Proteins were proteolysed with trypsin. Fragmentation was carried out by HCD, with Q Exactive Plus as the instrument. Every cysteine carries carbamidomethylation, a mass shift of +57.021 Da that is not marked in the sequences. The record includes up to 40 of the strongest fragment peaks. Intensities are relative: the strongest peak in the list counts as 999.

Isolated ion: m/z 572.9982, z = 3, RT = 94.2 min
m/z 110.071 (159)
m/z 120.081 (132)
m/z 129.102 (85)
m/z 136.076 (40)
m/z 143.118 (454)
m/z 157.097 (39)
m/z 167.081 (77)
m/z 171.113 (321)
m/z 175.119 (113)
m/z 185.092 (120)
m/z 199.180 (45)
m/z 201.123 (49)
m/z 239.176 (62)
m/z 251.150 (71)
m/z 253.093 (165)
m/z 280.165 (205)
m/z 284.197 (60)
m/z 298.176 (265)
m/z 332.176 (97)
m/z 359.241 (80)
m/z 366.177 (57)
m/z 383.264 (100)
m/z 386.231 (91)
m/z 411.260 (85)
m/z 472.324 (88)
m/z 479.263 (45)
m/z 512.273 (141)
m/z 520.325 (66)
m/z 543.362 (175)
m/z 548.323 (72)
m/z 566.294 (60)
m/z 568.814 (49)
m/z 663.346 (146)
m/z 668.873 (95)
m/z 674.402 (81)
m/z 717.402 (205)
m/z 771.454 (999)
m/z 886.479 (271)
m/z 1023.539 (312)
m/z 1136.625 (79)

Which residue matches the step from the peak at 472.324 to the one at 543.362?
The residue mass of alanine (A) is 71.037, which matches the gap of 71.038.

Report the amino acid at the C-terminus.
Arginine, symbol R.

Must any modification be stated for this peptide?
No, there is none to report.

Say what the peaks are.
y(1) 175.119 | y(3) 359.241 | y(4) 472.324 | y(5) 543.362 | y(6) 674.402 | y(7) 771.454 | y(7)^2 386.231 | y(8) 886.479 | y(9) 1023.539 | y(9)^2 512.273 | y(10) 1136.625 | y(10)^2 568.814 | y(12)^2 668.873 | y(13)^2 717.402 | b(2) 171.113 | b(3) 284.197 | a(2) 143.118 | internal-PS-28 157.097 | internal-PS-18 167.081 | internal-PS 185.092 | internal-SL 201.123 | internal-LH 251.150 | internal-HD 253.093 | internal-LPS-18 280.165 | internal-LPS 298.176 | internal-LHD 366.177 | internal-LLPS 411.260 | internal-LLHD 479.263 | internal-PSLLHD 663.346 | imm(H) 110.071

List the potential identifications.
GLLPSLLHDPMALLAR [99%]

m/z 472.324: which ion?
It is y(4) at m/z 472.324: the last 4 residues (LLAR), charge 1+.